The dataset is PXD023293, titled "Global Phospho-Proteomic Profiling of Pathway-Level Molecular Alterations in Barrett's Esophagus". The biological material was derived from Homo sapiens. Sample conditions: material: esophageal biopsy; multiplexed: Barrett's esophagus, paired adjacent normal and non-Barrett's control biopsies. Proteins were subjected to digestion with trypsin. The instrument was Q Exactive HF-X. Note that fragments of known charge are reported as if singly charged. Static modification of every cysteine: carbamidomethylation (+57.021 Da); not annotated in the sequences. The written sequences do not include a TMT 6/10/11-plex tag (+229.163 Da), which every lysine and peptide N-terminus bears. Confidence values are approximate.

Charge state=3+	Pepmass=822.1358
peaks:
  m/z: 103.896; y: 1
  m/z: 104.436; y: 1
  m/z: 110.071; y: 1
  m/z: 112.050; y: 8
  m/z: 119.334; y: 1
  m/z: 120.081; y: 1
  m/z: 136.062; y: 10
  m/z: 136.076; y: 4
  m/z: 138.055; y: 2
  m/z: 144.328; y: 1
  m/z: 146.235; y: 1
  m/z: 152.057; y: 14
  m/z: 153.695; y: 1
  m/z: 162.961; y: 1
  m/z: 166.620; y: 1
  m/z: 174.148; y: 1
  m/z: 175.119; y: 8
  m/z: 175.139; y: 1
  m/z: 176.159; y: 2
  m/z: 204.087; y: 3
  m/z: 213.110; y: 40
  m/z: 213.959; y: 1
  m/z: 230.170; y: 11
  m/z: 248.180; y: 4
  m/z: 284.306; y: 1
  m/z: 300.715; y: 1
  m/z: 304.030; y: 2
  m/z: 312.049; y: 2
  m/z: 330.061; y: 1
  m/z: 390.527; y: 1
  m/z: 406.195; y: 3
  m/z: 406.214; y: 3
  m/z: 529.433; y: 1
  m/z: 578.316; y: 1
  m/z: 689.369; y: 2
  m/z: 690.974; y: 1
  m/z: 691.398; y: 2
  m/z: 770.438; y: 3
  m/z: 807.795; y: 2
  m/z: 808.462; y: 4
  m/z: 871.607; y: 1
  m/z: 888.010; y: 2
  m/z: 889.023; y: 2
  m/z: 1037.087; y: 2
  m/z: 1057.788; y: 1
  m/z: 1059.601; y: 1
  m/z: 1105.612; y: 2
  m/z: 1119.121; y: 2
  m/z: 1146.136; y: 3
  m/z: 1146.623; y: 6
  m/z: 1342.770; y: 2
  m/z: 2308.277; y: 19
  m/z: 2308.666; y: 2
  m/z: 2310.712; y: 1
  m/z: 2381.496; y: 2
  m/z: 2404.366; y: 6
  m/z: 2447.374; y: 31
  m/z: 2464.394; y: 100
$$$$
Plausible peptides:
  YGQISEVVVVKDRETQR [90%]
Calculated monoisotopic mass: 2463.3851 Da | Share of listed intensity explained: 39% | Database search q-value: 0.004 | Protein's organism: Homo sapiens
Explained peaks:
m/z 136.076: immonium Y
m/z 175.119: y1+
m/z 230.170: tag ion
m/z 578.316: b3+
m/z 689.369: y5+
m/z 691.398: b4+
m/z 1105.612: b8+
m/z 1342.770: y9-NH3+
m/z 2464.394: parent+